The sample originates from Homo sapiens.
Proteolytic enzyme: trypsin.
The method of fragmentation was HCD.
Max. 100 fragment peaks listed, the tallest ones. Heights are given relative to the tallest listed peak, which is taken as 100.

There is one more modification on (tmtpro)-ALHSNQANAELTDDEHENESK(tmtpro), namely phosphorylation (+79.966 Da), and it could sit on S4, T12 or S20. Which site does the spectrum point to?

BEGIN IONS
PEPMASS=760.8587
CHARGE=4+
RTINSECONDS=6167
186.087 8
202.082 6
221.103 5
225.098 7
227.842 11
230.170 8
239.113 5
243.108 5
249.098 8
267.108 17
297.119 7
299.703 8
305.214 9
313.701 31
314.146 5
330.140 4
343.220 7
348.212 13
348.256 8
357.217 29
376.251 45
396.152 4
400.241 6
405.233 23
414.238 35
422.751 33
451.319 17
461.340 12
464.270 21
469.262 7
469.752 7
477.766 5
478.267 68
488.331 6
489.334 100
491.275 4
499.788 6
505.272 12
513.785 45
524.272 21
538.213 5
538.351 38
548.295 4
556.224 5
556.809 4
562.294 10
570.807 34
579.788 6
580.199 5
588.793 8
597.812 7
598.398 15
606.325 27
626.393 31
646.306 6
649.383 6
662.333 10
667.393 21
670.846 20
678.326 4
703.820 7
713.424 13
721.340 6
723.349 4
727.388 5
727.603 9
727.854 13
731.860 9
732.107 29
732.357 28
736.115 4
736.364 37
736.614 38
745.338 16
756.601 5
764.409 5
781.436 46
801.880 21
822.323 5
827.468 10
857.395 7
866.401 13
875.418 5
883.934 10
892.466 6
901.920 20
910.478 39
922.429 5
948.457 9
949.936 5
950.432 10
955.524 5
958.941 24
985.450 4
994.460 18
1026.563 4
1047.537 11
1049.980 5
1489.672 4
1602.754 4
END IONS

Placement on T12 fits b5++ at 414.238, b6++ at 478.267 and b7++ at 513.785; placement on S4 does not. The ions y2 at 538.351, y4 at 781.436 and y5 at 910.478 fit T12 and not S20. The modification is placed on T12, which gives (tmtpro)-ALHSNQANAELT(ph)DDEHENESK(tmtpro).

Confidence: near certain, 99%
Interpreted peaks: 489.334: b2, 478.267: b6++, 781.436: y4, 376.251: b1, 513.785: b7++, 910.478: y5, 736.614: precursor-H3PO4++++ M+1, 538.351: y2, 736.364: precursor-H3PO4++++, 414.238: b5++, 570.807: b8++, 626.393: b3, 313.701: b3++, 357.217: b4++, 606.325: b9++, 958.941: y14-H3PO4++, 405.233: b5-H2O++, 524.272: y6++, 801.880: y11-H3PO4++, 667.393: y3, 901.920: y13-H3PO4++, 670.846: b10++, 994.460: y15-H3PO4++, 267.108: int. EH, 451.319: y1, 745.338: y10-H3PO4++, 598.398: a3, 713.424: b4, 348.212: b4-H2O++, 866.401: b13-H2O++, 505.272: b7-NH3++, 461.340: a2, 1047.537: y6, 883.934: b14-H3PO4++, 827.468: b5, 562.294: b8-NH3++, 662.333: b10-NH3++, 948.457: b15-H3PO4++, 305.214: whole tag, 186.087: int. AN, 348.256: a1, 588.793: y7++, 249.098: int. EH-H2O, 597.812: b9-NH3++, 469.752: b6-NH3++, 225.098: int. HS, 469.262: b6-H2O++, 703.820: y9++, 202.082: int. SN, 892.466: y5-H2O, 646.306: y8++, 579.788: y7-H2O++, 649.383: y3-H2O, 727.388: b11++, 243.108: int. NQ, 756.601: precursor-NH3++++, 239.113: int. EH-CO, 955.524: b6, 764.409: y4-NH3, 314.146: int. NQA, 330.140: int. SNQ, 396.152: int. EHE, 1489.672: y10-H3PO4, 1602.754: y11-H3PO4, 1026.563: b7